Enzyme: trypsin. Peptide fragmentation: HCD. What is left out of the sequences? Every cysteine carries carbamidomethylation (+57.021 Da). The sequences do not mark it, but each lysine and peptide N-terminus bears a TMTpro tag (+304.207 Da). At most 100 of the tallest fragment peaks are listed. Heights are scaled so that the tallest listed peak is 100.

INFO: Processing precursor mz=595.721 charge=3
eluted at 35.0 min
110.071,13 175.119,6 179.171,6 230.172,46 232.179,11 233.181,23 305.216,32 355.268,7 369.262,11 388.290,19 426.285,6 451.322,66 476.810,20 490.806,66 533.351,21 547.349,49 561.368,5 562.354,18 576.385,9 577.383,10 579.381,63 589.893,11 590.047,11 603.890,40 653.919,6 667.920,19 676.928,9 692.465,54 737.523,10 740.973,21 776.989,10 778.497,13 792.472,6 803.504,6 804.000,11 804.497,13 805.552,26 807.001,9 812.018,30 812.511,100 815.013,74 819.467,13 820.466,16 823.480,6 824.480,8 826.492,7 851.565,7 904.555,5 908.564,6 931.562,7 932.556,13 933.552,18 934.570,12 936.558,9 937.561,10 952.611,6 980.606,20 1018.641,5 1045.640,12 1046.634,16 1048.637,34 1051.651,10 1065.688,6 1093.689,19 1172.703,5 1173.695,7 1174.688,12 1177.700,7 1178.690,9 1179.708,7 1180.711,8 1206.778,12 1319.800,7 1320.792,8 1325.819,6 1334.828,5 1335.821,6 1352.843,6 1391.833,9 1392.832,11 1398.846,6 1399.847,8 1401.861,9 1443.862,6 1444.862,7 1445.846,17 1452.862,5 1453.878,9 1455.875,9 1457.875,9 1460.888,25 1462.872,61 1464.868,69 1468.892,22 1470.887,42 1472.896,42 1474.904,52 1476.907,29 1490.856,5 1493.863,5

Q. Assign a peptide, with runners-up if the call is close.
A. KNELLQK
How sure: very strong, 99%

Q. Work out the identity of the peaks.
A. 451.322 is y_1; 579.381 is y_2; 692.465 is y_3; 805.552 is y_4; 1048.637 is y_6; 737.523 is b_1; 369.262 is b_1++; 851.565 is b_2; 426.285 is b_2++; 980.606 is b_3; 490.806 is b_3++; 1093.689 is b_4; 547.349 is b_4++; 1206.778 is b_5; 603.890 is b_5++; 1334.828 is b_6; 667.920 is b_6++; 561.368 is y_2-H2O; 562.354 is y_2-NH3; 952.611 is a_3; 1065.688 is a_4; 590.047 is p-NH3+++; 305.216 is tag ion; 1335.821 is b_6 13C

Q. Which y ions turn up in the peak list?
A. y1, y2, y3, y4 and y6.